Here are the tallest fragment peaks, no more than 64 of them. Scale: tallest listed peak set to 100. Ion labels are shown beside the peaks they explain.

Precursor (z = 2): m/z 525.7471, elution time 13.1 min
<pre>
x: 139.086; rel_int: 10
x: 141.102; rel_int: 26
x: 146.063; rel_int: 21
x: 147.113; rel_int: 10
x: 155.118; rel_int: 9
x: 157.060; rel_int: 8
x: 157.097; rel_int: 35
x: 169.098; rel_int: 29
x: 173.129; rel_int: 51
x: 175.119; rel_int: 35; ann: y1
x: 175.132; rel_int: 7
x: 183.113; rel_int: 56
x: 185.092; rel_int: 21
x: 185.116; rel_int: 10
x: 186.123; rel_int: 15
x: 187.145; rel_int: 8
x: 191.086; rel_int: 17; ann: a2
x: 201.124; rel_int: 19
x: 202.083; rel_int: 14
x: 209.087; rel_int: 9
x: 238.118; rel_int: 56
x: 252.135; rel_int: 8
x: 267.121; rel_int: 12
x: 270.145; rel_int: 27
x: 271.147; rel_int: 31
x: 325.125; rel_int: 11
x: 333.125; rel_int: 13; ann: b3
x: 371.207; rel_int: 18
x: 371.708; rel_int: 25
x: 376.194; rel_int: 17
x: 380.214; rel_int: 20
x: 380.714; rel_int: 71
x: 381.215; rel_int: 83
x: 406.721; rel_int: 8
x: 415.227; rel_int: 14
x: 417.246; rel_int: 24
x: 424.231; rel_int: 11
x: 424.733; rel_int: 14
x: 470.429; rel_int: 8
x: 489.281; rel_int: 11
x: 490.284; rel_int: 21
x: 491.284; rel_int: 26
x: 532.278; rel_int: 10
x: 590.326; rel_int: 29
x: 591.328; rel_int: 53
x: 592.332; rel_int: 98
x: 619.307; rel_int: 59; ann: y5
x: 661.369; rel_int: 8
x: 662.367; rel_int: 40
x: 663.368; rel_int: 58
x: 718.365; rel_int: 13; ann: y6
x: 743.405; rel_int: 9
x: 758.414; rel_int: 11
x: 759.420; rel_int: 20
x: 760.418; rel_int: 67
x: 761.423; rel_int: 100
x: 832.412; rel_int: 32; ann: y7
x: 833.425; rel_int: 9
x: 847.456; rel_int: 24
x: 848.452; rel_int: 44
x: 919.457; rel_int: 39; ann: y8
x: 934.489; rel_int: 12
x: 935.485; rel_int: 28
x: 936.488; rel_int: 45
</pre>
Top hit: MSNVTDVER (confidence 0.90)
Chemical formula: C41H71N13O17S
Theoretical neutral mass: 1049.4812 Da
Precursor mass error: -1.4 ppm
Intensity explained: 12%
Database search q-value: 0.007
Observed mass: 1049.480 Da

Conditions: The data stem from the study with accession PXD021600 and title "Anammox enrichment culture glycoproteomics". Species listed for the study: Candidatus Kuenenia stuttgartensis and Candidatus Brocadia sapporoensis. Sample details: material: enrichment culture biomass. Enzyme used for proteolysis: trypsin. Note that the data were acquired on Q Exactive with HCD fragmentation.